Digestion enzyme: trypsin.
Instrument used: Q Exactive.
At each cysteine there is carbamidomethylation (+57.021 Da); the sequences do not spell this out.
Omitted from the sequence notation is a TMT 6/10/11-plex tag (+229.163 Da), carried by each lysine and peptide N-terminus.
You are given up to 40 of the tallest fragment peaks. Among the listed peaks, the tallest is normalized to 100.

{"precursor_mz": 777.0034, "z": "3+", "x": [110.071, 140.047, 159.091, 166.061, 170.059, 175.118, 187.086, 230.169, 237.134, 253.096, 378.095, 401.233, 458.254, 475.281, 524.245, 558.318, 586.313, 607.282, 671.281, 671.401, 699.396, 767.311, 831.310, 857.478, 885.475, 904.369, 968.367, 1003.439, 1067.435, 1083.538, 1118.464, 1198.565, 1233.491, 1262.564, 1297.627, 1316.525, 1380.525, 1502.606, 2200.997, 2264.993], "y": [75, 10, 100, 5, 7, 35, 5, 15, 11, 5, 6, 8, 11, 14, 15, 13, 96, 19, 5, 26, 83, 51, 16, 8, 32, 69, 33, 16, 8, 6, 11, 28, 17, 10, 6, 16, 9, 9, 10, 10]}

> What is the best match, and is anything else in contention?
  GNGQIWM(ox)DDVHCM(ox)GYER - 0.99

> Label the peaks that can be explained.
ion	m/z
y1	175.118
y4	524.245
y5	671.281
y6	831.310
y7	968.367
y8	1067.435
b2	401.233
b3	458.254
b4	586.313
b5	699.396
b6	885.475
b9	1262.564
y5-CH4SO	607.282
y6-CH4SO	767.311
y7-CH4SO	904.369
y8-CH4SO	1003.439
y9-CH4SO	1118.464
y10-CH4SO	1233.491
y11-CH4SO	1380.525
b8-CH4SO	1083.538
b9-CH4SO	1198.565
b10-CH4SO	1297.627
a4	558.318
a5	671.401
a6	857.478
int(VH)	237.134
int(M(ox)DD)	378.095
imm H	110.071
imm W	159.091
whole tag	230.169

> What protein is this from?
SRCR domain-containing protein (NEMVEDRAFT_v1g152446, A7TAJ1), residues 179 to 195; it is shared, with other genes numbering 1.

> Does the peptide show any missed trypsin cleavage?
There are none.

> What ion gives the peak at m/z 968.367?
The m/z 968.367 peak is y7, meaning the last 7 residues (HCMGYER), charge 1+.